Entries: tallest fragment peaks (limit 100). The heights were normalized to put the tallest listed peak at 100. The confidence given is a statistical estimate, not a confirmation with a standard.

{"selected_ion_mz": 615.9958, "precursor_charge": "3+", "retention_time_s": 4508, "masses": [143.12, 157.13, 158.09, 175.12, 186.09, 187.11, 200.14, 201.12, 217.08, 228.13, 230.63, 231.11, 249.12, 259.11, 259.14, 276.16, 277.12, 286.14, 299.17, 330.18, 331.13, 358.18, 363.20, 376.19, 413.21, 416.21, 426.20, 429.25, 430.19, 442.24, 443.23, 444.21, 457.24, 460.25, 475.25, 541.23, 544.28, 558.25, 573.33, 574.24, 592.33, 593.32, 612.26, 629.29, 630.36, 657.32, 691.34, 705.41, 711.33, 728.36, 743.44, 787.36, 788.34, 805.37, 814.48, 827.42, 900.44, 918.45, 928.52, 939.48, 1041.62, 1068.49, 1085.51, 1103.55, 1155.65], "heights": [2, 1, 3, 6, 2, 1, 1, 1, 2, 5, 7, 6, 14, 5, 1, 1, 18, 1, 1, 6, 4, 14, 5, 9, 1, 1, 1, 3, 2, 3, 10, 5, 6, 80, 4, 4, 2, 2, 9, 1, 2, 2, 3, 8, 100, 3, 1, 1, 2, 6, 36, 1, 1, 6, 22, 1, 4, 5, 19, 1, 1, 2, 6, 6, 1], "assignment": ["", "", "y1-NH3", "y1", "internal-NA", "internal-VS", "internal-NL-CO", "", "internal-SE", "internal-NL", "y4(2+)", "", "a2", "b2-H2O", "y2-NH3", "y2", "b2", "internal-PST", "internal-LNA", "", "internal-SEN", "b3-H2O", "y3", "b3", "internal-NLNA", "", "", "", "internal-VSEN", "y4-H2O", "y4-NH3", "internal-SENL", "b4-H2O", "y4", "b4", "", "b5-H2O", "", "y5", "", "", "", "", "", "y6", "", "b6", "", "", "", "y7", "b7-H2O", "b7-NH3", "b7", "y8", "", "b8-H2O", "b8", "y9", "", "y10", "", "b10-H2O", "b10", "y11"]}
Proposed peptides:
  EFVVSENLNALGIPSTR (0.99)
Formula: C81H132N22O27 | Mass error: +1.3 ppm | Share of listed intensity explained: 88% | Species: Sordaria macrospora

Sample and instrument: The sample analysed here came from Sordaria macrospora. Proteolysis was carried out with trypsin.